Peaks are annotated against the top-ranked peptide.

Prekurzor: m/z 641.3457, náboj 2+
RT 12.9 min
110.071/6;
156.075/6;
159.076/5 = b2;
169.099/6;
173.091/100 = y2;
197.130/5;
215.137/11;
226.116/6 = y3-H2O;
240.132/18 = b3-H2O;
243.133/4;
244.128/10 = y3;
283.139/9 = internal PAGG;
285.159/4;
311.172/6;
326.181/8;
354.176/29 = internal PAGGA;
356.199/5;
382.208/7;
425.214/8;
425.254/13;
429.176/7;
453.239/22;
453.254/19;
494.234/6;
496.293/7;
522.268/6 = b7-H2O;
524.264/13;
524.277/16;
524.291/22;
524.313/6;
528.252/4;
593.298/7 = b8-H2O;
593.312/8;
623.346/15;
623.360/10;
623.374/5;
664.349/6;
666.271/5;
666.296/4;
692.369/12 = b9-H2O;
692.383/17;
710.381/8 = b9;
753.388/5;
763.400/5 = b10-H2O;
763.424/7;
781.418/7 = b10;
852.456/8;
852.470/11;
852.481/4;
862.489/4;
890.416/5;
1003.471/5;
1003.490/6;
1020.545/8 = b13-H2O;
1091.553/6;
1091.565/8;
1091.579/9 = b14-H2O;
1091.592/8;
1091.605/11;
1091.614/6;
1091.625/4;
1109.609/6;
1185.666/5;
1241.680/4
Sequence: ASVPAGGAVAVSAAPG, 90%
Molecular formula: C55H92N16O19
Bonds covered: 5 of 15
Organism: Homo sapiens
Precursor neutral mass: 1280.677 Da

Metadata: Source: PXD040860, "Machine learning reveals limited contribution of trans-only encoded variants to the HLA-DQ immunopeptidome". The sample material stems from Homo sapiens. Recorded for this sample: run type: fraction series; strain: IHW09090; material: HLA-homozygous B lymphoblastoid cells; medium: RPMI with 15% fetal bovine serum and sodium pyruvate; extract: HLA-DQ-bound peptides (SPVL3 antibody affinity eluate); fraction: RP-HPLC fraction 18. Protease: none. What were the spectra measured on? TripleTOF 5600.